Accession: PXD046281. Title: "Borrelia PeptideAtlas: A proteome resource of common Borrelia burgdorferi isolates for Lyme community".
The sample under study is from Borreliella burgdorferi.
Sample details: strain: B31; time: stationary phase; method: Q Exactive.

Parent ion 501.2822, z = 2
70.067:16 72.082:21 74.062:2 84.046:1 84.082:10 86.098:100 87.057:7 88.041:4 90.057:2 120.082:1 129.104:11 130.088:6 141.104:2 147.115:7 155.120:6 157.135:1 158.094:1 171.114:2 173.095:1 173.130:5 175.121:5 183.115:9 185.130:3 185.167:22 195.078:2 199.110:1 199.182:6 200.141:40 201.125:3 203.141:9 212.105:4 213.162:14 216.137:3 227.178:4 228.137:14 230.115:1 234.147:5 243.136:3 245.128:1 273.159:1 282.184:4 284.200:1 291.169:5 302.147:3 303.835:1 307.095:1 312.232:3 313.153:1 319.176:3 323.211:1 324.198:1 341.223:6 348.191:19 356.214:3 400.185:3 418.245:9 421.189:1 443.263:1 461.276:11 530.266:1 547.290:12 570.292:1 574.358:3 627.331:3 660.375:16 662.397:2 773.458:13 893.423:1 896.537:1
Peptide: NILAQINSK isolated at M+1 - high
Formula: C43H77N13O14
Theoretical neutral mass: 999.5713 Da
Stretches of unproven order: N1-I2, A4-Q5
Marked peaks:
m/z 86.098: imm. L/I
m/z 200.141: a2
m/z 348.191: y3
m/z 660.375: y6
m/z 228.137: b2
m/z 773.458: y7
m/z 461.276: y4
m/z 129.104: y1-H2O
m/z 84.082: imm. K-NH3
m/z 147.115: y1
m/z 87.057: a1
m/z 341.223: b3
m/z 130.088: y1-NH3
m/z 199.182: internal IL-CO
m/z 234.147: y2
m/z 227.178: internal IL
m/z 185.130: internal LA
m/z 216.137: y2-H2O
m/z 84.046: imm. Q-NH3
m/z 157.135: internal LA-CO
m/z 443.263: y4-H2O
m/z 324.198: b3-NH3
m/z 323.211: b3-H2O